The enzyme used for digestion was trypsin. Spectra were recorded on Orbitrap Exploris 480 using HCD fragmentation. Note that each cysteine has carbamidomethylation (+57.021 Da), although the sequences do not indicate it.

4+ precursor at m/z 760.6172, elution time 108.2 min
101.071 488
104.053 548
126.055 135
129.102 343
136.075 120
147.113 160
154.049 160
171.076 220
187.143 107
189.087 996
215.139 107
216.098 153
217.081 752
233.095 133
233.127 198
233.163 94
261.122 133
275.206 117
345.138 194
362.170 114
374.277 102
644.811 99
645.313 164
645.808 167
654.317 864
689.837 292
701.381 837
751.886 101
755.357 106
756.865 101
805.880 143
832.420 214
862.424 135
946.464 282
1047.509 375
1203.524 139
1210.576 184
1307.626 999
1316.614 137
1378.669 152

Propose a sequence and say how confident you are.
SEQSWDGLKDGILTMAPYTNMPDDVKK
Probability: 0.99

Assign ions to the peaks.
101.071 [imm. Q], 104.053 [imm. M], 129.102 [y1-H2O], 136.075 [imm. Y], 147.113 [y1], 187.143 [internal-LT-CO], 189.087 [a2], 215.139 [internal-LT], 216.098 [internal-QS], 217.081 [b2], 233.095 [internal-TM], 233.127 [internal-PY-CO], 261.122 [internal-PY], 275.206 [y2], 345.138 [b3], 362.170 [internal-PYT], 374.277 [y3], 645.313 [y11-H2O(2+)], 645.808 [y11-NH3(2+)], 654.317 [y11(2+)], 689.837 [y12(2+)], 701.381 [y6], 755.357 [y13(2+)], 756.865 [b14-H2O(2+)], 805.880 [y14(2+)], 832.420 [y7], 862.424 [y15(2+)], 946.464 [y8], 1047.509 [y9], 1203.524 [b11], 1210.576 [y10], 1307.626 [y11], 1316.614 [b12], 1378.669 [y12]

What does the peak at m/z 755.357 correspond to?
What appears at m/z 755.357 is y13(2+), namely the last 13 residues (MAPYTNMPDDVKK), charge 2+.

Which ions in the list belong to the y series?
y1, y2, y3, y6, y7, y8, y9, y10, y11, y12, y13, y14 and y15.

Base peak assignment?
At m/z 1307.626 the ion is y11, which denotes the last 11 residues (PYTNMPDDVKK), charge 1+.